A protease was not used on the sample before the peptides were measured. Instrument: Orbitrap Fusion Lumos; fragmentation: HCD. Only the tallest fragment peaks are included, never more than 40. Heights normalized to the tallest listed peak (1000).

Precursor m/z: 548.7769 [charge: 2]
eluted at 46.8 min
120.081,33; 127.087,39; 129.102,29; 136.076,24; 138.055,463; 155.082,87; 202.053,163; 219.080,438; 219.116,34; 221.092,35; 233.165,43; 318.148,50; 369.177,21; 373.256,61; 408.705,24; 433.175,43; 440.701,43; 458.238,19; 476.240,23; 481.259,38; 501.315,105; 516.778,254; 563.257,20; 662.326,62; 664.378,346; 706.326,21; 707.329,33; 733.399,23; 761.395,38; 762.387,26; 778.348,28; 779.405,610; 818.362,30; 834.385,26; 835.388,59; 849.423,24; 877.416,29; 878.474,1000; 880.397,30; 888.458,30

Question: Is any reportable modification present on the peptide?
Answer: Yes. To be listed: oxidation on M2.

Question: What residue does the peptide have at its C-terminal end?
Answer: V (valine).

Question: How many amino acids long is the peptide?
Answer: 9 residues long.

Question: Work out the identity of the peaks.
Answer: 373.256: y3 | 501.315: y4 | 664.378: y5 | 779.405: y6 | 878.474: y7 | 219.080: b2 | 318.148: b3 | 433.175: b4 | 880.397: b7 | 440.701: b7++ | 761.395: y6-H2O | 155.082: b2-CH4SO | 369.177: b4-CH4SO | 516.778: prec-CH4SO++ | 563.257: DYQR internal | 136.076: Y immonium

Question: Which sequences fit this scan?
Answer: AM(ox)VDYQRVV - almost certain

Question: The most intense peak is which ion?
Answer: m/z 878.474 is identified as y7, representing the last 7 residues (VDYQRVV), charge 1+.